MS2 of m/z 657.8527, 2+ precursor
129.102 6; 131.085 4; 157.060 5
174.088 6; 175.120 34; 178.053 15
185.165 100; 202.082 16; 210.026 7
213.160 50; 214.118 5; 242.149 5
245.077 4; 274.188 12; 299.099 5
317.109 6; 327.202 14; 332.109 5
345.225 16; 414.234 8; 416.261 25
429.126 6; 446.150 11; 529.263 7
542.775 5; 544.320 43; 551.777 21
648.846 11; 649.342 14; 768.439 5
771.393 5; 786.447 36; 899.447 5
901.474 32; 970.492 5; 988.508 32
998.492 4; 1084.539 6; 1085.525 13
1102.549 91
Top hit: LVNSDEIQAAVR
Certainty: 99%
Molecular formula: C55H95N17O20 | Theoretical neutral mass: 1313.6939 Da | Mass error: -2.3 ppm | Explained intensity: 93% | Bonds covered: 9 of 11 | Taxon: Dictyostelium discoideum | Order taken from the database: L1-V2, E6-I7
Fragment matches:
* 175.12 = y1 +R
* 274.19 = y2 +V
* 345.23 = y3 +A
* 416.26 = y4 +A
* 544.32 = y5 +Q
* 786.45 = y7 +EI
* 901.47 = y8 +D
* 988.51 = y9 +S
* 1102.55 = y10 +N
* 551.78 = y10^2
* 213.16 = b2 +LV
* 327.20 = b3 +N
* 414.23 = b4 +S
* 529.26 = b5 +D
* 771.39 = b7 +EI
* 899.45 = b8 +Q
* 970.49 = b9 +A
* 768.44 = y7-H2O
* 1084.54 = y10-H2O
* 1085.53 = y10-NH3
* 542.78 = y10-H2O^2
* 185.17 = a2
* 648.85 = parent-H2O^2
* 649.34 = parent-NH3^2
* 174.09 = int(NS-CO)
* 202.08 = int(NS)
* 214.12 = int(VN)
* 242.15 = int(IQ)
* 245.08 = int(DE)
* 299.10 = int(NSD-H2O)
* 317.11 = int(NSD)
* 332.11 = int(SDE)
* 446.15 = int(NSDE)

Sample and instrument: This one is from Dictyostelium discoideum. Experimental condition: strain: AX3; genotype: wild type; treatment: immunoprecipitation with anti-O-Ser-fucose antibody; extract: anti-FOS immunoprecipitate. Proteins were digested with trypsin. Instrument used: Q Exactive Plus. Fragmentation used: HCD.